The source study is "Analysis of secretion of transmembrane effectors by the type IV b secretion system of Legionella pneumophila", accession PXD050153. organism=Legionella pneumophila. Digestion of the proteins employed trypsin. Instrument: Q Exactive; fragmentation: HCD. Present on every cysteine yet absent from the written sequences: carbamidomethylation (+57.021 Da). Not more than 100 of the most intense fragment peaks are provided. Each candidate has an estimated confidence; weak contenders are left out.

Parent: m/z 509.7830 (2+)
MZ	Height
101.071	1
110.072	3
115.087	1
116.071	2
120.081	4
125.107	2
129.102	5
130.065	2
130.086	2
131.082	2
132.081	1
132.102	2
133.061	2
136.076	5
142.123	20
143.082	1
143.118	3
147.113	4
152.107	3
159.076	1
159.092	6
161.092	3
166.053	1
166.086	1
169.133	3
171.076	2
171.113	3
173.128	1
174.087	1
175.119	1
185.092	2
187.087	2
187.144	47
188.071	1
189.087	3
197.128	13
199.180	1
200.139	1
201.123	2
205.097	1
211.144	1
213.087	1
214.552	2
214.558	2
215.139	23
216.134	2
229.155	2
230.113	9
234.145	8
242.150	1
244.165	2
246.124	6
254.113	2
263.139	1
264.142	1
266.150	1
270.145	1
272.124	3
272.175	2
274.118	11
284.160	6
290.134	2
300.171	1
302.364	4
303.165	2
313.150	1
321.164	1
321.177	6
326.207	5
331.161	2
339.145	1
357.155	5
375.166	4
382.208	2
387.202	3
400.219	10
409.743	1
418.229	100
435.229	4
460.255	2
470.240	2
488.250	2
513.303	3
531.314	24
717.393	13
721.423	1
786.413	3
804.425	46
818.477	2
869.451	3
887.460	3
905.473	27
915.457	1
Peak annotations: {"y4": 418.229, "a2": 187.144, "y7": 804.425, "y8": 905.473, "y5": 531.314, "b2": 215.139, "y6": 717.393, "b2-H2O": 197.128, "internal-SW": 274.118, "y4-H2O": 400.219, "y2": 234.145, "imm(W)": 159.092, "b3-H2O": 284.160, "internal-SW-CO": 246.124, "y3": 321.177, "y1-H2O": 129.102, "internal-TSW-H2O": 357.155, "y1": 147.113, "internal-TSW": 375.166, "internal-TS": 189.087, "internal-SWL": 387.202, "internal-TS-CO": 161.092, "y5-H2O": 513.303, "y8-H2O": 887.460, "y7-H2O": 786.413, "internal-PSS": 272.124, "y2-H2O": 216.134, "y3-H2O": 303.165, "internal-PSS-H2O": 254.113, "y1-NH3": 130.086, "a4": 460.255, "b4-H2O": 470.240, "internal-WL-CO": 272.175, "b4": 488.250, "internal-PS": 185.092, "internal-TS-H2O": 171.076, "internal-WL": 300.171, "internal-LP": 211.144}
Potential peptides: {"ITSWLPSSK": "99%"}
Formula: C47H75N11O14
Theoretical neutral mass: 1017.5495 Da
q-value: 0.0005
Precursor neutral mass: 1017.551 Da